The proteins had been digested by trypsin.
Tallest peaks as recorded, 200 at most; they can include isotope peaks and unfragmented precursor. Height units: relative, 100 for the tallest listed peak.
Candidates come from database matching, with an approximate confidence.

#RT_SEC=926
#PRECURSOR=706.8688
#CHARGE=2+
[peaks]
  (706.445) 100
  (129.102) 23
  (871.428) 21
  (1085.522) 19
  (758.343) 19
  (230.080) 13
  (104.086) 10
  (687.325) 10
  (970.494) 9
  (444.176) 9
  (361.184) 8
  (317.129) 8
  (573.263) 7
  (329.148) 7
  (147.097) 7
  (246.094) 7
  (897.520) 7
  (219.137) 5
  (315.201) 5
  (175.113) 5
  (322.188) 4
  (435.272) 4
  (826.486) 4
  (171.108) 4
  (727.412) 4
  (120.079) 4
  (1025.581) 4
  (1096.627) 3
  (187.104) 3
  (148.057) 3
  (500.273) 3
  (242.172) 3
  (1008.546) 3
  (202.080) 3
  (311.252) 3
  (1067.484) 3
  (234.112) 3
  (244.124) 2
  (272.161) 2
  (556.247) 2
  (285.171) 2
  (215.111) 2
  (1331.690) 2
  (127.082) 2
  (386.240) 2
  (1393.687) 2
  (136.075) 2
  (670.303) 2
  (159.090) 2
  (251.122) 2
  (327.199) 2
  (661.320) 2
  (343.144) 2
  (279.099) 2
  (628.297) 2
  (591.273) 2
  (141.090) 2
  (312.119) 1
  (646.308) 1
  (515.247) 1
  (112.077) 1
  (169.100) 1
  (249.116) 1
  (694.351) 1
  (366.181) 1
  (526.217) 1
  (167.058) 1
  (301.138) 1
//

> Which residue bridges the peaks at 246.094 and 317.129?
A difference of 71.035 is observed; it matches alanine (A), residue mass 71.037.

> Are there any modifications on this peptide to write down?
No reportable modification.

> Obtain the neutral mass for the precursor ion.
The calculation (m/z − 1.00728) × 2 returns 1411.723 Da.

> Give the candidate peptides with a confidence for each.
MNAAQAVNINAPAK (0.99)

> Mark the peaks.
ion	m/z
y1-H2O+	129.102
b2+	246.094
y3+	315.201
b3+	317.129
y4+	386.240
y5+	500.273
y7+	727.412
y8+	826.486
y9+	897.520
y10-NH3+	1008.546
y10+	1025.581
y11+	1096.627

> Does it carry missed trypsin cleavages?
Missed cleavages: none.

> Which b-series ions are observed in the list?
b2 and b3.

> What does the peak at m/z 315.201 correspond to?
That's y3+ at m/z 315.201, in other words the last 3 residues (PAK), charge 1+.